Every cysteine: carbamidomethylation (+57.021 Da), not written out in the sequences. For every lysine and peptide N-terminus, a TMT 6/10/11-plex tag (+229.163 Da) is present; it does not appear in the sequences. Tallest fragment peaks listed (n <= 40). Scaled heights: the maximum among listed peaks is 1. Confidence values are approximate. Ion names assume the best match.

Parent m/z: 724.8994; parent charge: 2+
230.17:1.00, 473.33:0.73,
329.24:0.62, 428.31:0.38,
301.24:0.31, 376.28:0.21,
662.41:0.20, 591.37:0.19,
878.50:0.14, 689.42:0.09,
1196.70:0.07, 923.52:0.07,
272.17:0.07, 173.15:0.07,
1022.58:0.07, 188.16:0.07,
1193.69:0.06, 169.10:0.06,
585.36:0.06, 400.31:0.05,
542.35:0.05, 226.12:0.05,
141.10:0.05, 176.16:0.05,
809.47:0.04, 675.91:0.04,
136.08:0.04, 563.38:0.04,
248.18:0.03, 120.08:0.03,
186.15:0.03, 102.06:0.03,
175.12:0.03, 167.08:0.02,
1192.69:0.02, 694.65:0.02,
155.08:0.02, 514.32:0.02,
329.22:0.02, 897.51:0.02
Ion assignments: y1 +K 376.28 | y2 +P 473.33 | b1 +V 329.24 | b2 +V 428.31 | b3 +Y 591.37 | b4 +A 662.41 | b5 +F 809.47 | y3-H3PO4 542.35 | y4-H3PO4 689.42 | y6-H3PO4 923.52 | y7-H3PO4 1022.58 | b6-H3PO4 878.50 | a1 301.24 | a2 400.31 | a3 563.38 | parent-H3PO4 2+ 675.91 | imm(F) 120.08 | imm(Y) 136.08 | intact tag 230.17
Ranked matches:
* VVYAFS[Phospho]PK, almost certain
PTMs: phosphorylation on S6
Monoisotopic mass: 1447.7882 Da
Mass error: -2.7 ppm
Cleavages seen: 7 of 7
Organism: Homo sapiens
Measured neutral mass: 1447.784 Da

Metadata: Sample organism: Homo sapiens. Conditions of this sample: strain: MCF-7; material: cells; mixed conditions: estrogen; estrogen plus rapamycin. Instrument | Q Exactive.